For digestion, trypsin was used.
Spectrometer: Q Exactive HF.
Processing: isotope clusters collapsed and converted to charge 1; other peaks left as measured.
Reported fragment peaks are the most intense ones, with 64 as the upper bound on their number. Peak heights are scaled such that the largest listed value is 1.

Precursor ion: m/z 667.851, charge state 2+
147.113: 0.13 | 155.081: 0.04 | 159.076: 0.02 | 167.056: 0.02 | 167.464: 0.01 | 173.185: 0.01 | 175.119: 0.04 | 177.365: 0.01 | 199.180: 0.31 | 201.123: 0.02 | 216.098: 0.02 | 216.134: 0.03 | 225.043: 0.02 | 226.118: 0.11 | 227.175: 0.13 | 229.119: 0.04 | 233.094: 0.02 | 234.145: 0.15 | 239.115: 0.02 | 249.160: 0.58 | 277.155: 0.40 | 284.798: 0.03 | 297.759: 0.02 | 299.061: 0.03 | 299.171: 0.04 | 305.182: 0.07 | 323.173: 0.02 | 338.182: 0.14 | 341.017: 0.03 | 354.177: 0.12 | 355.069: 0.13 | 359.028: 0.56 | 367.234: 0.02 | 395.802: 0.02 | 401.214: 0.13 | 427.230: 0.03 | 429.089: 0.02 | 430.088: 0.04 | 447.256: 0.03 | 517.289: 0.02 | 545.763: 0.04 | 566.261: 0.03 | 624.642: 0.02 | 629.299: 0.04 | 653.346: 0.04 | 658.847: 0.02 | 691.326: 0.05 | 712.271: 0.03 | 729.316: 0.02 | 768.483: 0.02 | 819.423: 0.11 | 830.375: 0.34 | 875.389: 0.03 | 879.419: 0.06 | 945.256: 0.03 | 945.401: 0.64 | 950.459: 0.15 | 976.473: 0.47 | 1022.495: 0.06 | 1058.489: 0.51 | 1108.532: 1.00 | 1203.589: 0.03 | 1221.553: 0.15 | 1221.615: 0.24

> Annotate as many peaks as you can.
m/z 147.113: y1
m/z 199.180: a2
m/z 216.134: y2-H2O
m/z 227.175: b2
m/z 234.145: y2
m/z 305.182: y3
m/z 367.234: b4-H2O
m/z 447.256: y5
m/z 545.763: y11-H2O^2
m/z 658.847: prec-H2O^2
m/z 691.326: y7
m/z 819.423: y8
m/z 950.459: y9
m/z 1108.532: y11
m/z 1221.615: y12

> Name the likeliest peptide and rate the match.
LLSAMKEDAAASK
ID confidence: very strong
Lower-ranked matches: none found

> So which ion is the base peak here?
That peak, m/z 1108.532, is y11: the last 11 residues (SAMKEDAAASK), charge 1+.

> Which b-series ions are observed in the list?
b2.

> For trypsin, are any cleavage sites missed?
1, namely after K6.

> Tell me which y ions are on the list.
y1, y2, y3, y5, y7, y8, y9, y11 and y12.